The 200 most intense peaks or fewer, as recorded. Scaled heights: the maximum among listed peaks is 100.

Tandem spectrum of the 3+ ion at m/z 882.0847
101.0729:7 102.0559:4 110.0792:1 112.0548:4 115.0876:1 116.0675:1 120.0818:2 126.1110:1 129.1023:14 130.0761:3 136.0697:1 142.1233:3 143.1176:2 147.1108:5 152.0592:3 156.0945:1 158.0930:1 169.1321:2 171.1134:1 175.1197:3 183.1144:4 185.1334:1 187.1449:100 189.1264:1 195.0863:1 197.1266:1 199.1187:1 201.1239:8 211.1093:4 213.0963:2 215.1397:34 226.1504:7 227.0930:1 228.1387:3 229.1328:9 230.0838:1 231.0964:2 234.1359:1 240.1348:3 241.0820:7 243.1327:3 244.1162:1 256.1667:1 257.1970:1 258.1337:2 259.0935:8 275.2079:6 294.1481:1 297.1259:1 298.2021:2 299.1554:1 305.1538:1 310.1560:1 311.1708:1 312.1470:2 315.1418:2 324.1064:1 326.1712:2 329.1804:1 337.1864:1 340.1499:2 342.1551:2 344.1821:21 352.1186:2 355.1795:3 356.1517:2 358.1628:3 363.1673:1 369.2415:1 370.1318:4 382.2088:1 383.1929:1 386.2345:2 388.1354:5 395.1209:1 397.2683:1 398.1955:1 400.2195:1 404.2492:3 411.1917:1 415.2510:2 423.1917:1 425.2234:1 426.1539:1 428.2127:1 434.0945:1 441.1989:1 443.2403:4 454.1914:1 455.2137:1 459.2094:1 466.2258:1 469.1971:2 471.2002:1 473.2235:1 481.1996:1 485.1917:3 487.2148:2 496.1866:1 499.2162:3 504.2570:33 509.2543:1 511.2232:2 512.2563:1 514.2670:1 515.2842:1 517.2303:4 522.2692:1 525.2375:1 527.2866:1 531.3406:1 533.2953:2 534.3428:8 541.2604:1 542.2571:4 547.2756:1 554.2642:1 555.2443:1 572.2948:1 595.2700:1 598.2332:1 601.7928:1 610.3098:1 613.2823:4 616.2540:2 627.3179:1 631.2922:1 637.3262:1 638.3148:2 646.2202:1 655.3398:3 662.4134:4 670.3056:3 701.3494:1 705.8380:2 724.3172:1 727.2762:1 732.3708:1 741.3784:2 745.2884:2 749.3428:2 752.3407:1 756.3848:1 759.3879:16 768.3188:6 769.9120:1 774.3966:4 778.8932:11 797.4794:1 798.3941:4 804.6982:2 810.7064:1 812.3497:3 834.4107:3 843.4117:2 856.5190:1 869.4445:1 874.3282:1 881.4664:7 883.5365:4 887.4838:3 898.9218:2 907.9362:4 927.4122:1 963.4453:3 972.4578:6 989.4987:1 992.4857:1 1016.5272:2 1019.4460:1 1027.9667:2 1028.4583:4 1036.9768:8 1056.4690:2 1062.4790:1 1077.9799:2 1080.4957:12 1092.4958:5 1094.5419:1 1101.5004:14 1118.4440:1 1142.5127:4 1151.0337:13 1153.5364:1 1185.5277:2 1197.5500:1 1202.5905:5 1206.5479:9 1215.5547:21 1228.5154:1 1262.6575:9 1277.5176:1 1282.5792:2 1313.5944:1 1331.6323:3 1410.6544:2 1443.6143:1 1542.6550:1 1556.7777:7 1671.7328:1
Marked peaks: 147.1108 y1 +K | 275.2079 y2 +K | 404.2492 y3 +E | 533.2953 y4 +E | 759.3879 y6 +PE | 887.4838 y7 +K | 1016.5272 y8 +E | 1202.5905 y10 +GE | 601.7928 y10++ | 1331.6323 y11 +E | 1556.7777 y13 +PK | 778.8932 y13++ | 843.4117 y14++ +E | 907.9362 y15++ +E | 972.4578 y16++ +E | 1036.9768 y17++ +E | 1101.5004 y18++ +E | 1151.0337 y19++ +V | 1215.5547 y20++ +E | 810.7064 y20+++ | 215.1397 b2 +TI | 344.1821 b3 +E | 572.2948 b5 +VE | 1056.4690 b18++ | 129.1023 y1-H2O | 257.1970 y2-H2O | 515.2842 y4-H2O | 741.3784 y6-H2O | 834.4107 y14-H2O++ | 963.4453 y16-H2O++ | 1027.9667 y17-H2O++ | 1028.4583 y17-NH3++ | 1092.4958 y18-H2O++ | 1142.5127 y19-NH3++ | 1206.5479 y20-H2O++ | 197.1266 b2-H2O | 326.1712 b3-H2O | 187.1449 a2 | 231.0964 int(EE-CO) | 241.0820 int(EE-H2O) | 243.1327 int(IE) | 259.0935 int(EE) | 340.1499 int(EVE-H2O) | 358.1628 int(EVE) | 388.1354 int(EEE) | 541.2604 int(PKEGE) | 613.2823 int(PEEEK) | 670.3056 int(PKEGEE) | 102.0559 imm(E)
Proposed sequence: TIEVEEEEEPKEGEEKPEEEKK [0.99]
Theoretical neutral mass: 2643.2287 Da
Precursor error: +1.4 ppm
Share of listed intensity explained: 55%
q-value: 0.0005
Observed mass: 2643.232 Da
Stretches of unproven order: T1-I2, P10-K11, G13-E14, P17-E18

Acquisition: The sample is from Solanum tuberosum. Enzyme used for proteolysis: trypsin. Note that the instrument was Q Exactive.